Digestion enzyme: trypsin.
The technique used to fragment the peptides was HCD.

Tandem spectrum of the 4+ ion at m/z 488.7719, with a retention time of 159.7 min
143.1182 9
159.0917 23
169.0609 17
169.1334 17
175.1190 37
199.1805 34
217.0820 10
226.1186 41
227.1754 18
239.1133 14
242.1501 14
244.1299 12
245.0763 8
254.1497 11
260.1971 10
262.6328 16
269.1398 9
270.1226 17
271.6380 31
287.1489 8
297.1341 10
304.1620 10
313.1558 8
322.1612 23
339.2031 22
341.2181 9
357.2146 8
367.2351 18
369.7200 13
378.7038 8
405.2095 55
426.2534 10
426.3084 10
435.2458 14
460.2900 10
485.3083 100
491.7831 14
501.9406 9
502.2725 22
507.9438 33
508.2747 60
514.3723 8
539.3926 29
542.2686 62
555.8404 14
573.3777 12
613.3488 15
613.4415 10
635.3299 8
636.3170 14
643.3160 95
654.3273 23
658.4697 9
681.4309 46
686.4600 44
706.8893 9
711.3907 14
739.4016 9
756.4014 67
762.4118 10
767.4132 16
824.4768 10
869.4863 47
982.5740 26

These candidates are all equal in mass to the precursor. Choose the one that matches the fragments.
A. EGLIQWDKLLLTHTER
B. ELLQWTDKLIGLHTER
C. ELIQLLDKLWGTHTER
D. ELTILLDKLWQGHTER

Option A: EGLIQWDKLLLTHTER. The b and y ion matches total 15 for A, 5 for B, 7 for C and 6 for D.

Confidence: very high, 99%
Fragment ions:
m/z 643.3160: y5
m/z 756.4014: y6
m/z 542.2686: y4
m/z 405.2095: y3
m/z 869.4863: y7
m/z 175.1190: y1
m/z 199.1805: internal LI-CO
m/z 271.6380: y4(2+)
m/z 982.5740: y8
m/z 159.0917: imm(W)
m/z 322.1612: y5(2+)
m/z 227.1754: internal LI
m/z 169.0609: b2-H2O
m/z 262.6328: y4-H2O(2+)
m/z 613.3488: y10(2+)
m/z 491.7831: y8(2+)
m/z 242.1501: internal IQ
m/z 239.1133: internal TH
m/z 555.8404: y9(2+)
m/z 435.2458: y7(2+)
m/z 244.1299: internal DK
m/z 304.1620: y2
m/z 313.1558: y5-H2O(2+)
m/z 378.7038: y6(2+)
m/z 357.2146: internal DKL